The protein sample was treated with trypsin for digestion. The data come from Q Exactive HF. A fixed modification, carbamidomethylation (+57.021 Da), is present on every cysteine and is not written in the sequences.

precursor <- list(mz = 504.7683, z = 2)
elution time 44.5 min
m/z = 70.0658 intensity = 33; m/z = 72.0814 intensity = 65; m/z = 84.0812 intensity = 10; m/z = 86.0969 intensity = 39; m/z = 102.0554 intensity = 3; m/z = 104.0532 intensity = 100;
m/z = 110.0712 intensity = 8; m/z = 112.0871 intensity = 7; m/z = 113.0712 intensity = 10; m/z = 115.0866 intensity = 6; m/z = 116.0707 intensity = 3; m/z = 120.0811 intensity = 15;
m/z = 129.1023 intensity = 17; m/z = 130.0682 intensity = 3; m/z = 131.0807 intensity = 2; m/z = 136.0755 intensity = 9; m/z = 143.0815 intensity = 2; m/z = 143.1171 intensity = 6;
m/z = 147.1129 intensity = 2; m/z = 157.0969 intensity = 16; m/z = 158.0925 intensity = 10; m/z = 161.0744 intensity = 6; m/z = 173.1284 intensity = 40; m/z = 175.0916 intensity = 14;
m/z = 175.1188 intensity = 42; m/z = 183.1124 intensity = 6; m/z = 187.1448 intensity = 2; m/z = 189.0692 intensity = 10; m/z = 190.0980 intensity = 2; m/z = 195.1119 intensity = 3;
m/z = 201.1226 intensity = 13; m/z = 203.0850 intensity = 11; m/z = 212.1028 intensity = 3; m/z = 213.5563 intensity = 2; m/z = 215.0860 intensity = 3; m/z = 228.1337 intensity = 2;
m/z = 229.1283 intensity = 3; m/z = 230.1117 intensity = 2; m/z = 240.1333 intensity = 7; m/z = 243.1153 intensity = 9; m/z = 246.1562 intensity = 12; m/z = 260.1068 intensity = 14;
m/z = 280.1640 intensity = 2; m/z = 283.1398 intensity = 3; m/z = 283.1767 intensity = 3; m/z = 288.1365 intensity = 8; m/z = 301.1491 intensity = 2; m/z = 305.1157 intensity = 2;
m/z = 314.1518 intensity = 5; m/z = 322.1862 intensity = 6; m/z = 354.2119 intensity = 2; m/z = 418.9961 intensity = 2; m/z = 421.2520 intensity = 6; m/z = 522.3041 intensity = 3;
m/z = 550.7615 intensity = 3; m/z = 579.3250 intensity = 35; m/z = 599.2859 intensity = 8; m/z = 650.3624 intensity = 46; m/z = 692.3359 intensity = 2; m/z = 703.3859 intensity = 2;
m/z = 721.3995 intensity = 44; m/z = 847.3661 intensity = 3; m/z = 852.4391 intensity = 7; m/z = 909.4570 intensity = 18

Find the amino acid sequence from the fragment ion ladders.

Given a precursor m/z of 504.7683 and a charge of 2+, the neutral mass equals 1007.522 Da.

The y ions, taken from the C-terminus, build up from water plus a proton (19.018):
y1 175.1188: +156.1010 = R
y2 322.1862: +147.0674 = F
y3 421.2520: +99.0658 = V
y4 522.3041: +101.0521 = T
y5 579.3250: +57.0209 = G
y6 650.3624: +71.0374 = A
y7 721.3995: +71.0371 = A
y8 852.4391: +131.0396 = M
y9 909.4570: +57.0179 = G
Delta (MH+ - last y): 99.07 = V

b ions read from the N-terminal end; the starting point is a proton (1.007):
b ion 157.0969: +156.0896 = possibly R, or G + V (order not shown)
b ion 288.1365: +131.0396 = M

VGMAAGTVFR is the matched peptide, and its calculated mass is 1007.522 Da.

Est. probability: 99%
Assigned peaks:
| m/z | ion |
|---|---|
| 175.1188 | y1 |
| 322.1862 | y2 |
| 421.2520 | y3 |
| 522.3041 | y4 |
| 579.3250 | y5 |
| 650.3624 | y6 |
| 721.3995 | y7 |
| 852.4391 | y8 |
| 909.4570 | y9 |
| 157.0969 | b2 |
| 288.1365 | b3 |
| 158.0925 | y1-NH3 |
| 703.3859 | y7-H2O |
| 129.1023 | a2 |
| 115.0866 | int. AA-CO |
| 143.0815 | int. AA |
| 161.0744 | int. GM-CO |
| 173.1284 | int. TV-CO |
| 175.0916 | int. MA-CO |
| 183.1124 | int. TV-H2O |
| 189.0692 | int. GM |
| 201.1226 | int. TV |
| 203.0850 | int. MA |
| 212.1028 | int. AGT-H2O |
| 230.1117 | int. AGT |
| 260.1068 | int. GMA |
| 301.1491 | int. AAGT |
| 72.0814 | Imm-V |
| 104.0532 | Imm-M |
| 112.0871 | Imm-R-NH3 |
| 120.0811 | Imm-F |